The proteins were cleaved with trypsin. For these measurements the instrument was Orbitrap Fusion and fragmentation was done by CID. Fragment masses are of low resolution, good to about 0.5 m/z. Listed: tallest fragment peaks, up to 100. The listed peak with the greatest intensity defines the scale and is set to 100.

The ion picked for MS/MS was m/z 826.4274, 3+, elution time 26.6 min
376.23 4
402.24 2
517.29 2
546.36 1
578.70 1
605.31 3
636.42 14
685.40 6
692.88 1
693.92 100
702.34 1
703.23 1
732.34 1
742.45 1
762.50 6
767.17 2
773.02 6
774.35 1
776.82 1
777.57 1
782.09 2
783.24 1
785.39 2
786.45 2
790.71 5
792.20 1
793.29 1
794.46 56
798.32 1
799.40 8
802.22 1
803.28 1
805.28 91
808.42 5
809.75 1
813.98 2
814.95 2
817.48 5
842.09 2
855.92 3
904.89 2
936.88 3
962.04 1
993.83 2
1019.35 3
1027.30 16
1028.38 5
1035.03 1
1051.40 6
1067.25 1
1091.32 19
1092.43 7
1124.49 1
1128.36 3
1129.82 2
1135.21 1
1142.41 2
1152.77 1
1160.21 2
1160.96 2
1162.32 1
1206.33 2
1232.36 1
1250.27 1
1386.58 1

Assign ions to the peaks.
376.23: y1 | 605.31: b3 | 636.42: b7^2 | 693.92: b8^2 | 799.40: b5 | 855.92: b11^2 | 936.88: y12^2 | 1051.40: b14^2 | 1091.32: y7 | 1092.43: y7 isotope

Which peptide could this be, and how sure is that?
[TMT6plex]-NTC[Carbamidomethyl]PPK[TMT6plex]DDPQVM[Oxidation]EDK[TMT6plex], 0.99

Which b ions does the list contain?
b3, b5, b7, b8, b11 and b14.

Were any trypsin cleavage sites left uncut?
Missed sites: 1, after K6.